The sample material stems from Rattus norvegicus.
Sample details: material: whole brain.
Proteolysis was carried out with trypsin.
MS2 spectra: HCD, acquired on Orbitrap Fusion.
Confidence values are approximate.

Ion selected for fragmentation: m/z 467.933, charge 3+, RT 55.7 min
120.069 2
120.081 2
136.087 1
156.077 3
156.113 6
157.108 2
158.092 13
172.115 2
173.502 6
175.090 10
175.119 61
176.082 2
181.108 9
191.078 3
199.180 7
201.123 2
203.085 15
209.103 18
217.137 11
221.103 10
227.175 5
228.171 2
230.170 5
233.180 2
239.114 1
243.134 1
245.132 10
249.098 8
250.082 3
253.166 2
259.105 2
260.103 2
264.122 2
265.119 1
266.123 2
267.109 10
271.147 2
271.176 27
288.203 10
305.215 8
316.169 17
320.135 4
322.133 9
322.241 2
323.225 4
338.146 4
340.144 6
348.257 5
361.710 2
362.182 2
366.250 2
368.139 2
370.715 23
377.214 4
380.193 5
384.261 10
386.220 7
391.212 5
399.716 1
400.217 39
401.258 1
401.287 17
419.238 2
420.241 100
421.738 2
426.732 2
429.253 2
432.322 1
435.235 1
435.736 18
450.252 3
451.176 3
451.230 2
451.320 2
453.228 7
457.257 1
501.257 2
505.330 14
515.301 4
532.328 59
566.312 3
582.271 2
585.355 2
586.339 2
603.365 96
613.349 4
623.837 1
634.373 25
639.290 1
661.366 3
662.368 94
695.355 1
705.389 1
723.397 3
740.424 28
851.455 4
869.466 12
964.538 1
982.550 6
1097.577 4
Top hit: [TMTpro]-DLEHAMLLR
Conf.: 99%
Formula: C55[13C]7H105N15[15N]2O17S
Calculated mass: 1400.7771 Da
Bonds covered: 8 of 8
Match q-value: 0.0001
From protein: Serine/threonine-protein kinase TAO1 (Taok1, O88664)
Location: 646-654
Order taken from the database: none
Labelled peaks: 175.119 is y1 | 288.203 is y2 | 401.287 is y3 | 532.328 is y4 | 603.365 is y5 | 740.424 is y6 | 370.715 is y6++ | 869.466 is y7 | 435.235 is y7++ | 982.550 is y8 | 420.241 is b1 | 662.368 is b3 | 400.217 is b4++ | 435.736 is b5++ | 501.257 is b6++ | 157.108 is y1-H2O | 158.092 is y1-NH3 | 271.176 is y2-NH3 | 384.261 is y3-NH3 | 515.301 is y4-NH3 | 586.339 is y5-NH3 | 723.397 is y6-NH3 | 851.455 is y7-H2O | 964.538 is y8-H2O | 391.212 is b4-H2O++ | 426.732 is b5-H2O++ | 505.330 is a2 | 634.373 is a3 | 175.090 is int(AM-CO) | 181.108 is int(HA-CO) | 199.180 is int(LL-CO) | 203.085 is int(AM) | 209.103 is int(HA) | 217.137 is int(ML-CO) | 227.175 is int(LL) | 239.114 is int(EH-CO) | 243.134 is int(LE) | 245.132 is int(ML) | 249.098 is int(EH-H2O) | 267.109 is int(EH) | 316.169 is int(AML) | 320.135 is int(EHA-H2O) | 338.146 is int(EHA) | 340.144 is int(HAM) | 362.182 is int(LEH-H2O) | 380.193 is int(LEH) | 429.253 is int(AMLL) | 451.230 is int(LEHA) | 453.228 is int(HAML) | 305.215 is intact tag